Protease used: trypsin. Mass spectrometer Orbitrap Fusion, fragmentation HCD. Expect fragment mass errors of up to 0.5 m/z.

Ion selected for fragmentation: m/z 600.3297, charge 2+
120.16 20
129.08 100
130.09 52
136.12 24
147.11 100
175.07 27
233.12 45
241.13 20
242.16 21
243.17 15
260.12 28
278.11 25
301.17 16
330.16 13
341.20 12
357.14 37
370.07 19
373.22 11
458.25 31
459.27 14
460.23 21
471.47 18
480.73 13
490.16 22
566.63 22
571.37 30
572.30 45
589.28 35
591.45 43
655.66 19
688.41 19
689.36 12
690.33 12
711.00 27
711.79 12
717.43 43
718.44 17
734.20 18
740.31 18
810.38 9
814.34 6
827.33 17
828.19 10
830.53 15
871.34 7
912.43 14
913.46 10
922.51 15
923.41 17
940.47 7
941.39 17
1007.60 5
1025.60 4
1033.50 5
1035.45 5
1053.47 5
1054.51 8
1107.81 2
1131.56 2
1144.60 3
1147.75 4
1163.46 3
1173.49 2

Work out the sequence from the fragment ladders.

The precursor's neutral mass is 1198.645 Da, given m/z 600.3297 and charge 2+.

Stepping through the y ions from the C-terminus, beginning from water plus a proton (19.018):
y1 147.11: +128.09 = K/Q
y2 260.12: +113.01 = L/I
y3 373.22: +113.10 = L/I
y4 460.23: +87.01 = S
y5 589.28: +129.05 = E
y6 717.43: +128.15 = K/Q
y7 830.53: +113.10 = L/I
What is left from the last y ion to MH+: 369.12 = an open gap

b series (read from the N-terminus; start 1.007, a proton):
b2 241.13: +240.12 = tentatively C + H, order unknown
b3 370.07: +128.94 = E
b(n) 740.31: +370.24 = an open gap
b(n) 827.33: +87.02 = S
b(n) 940.47: +113.14 = L/I
b(n) 1053.47: +113.00 = L/I
Delta (MH+ - H2O - last b): 128.17 = K/Q

These singly charged ions give only part of the sequence: [240.12 Da]EL(K/Q)ESLL(K/Q). L is written for L/I.

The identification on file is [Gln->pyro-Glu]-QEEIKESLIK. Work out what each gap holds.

Gap 240.12 -> [Gln->pyro-Glu]-QE (240.075)
The whole peptide comes to 1198.645 Da, against 1198.645 measured.

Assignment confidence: 99%
Identified fragments:
y1-H2O 129.08
y1 147.11
b2 241.13
y2-H2O 242.16
y2 260.12
b3 370.07
y3 373.22
y4 460.23
y8²⁺ 480.73
y5-NH3 572.30
y5 589.28
p-H2O²⁺ 591.45
y6 717.43
y6 isotope 718.44
b6 740.31
b7-NH3 810.38
b7 827.33
b7 isotope 828.19
y7 830.53
a8 912.43
b8-NH3 923.41
b8 940.47
a9 1025.60
b9-H2O 1035.45
b9 1053.47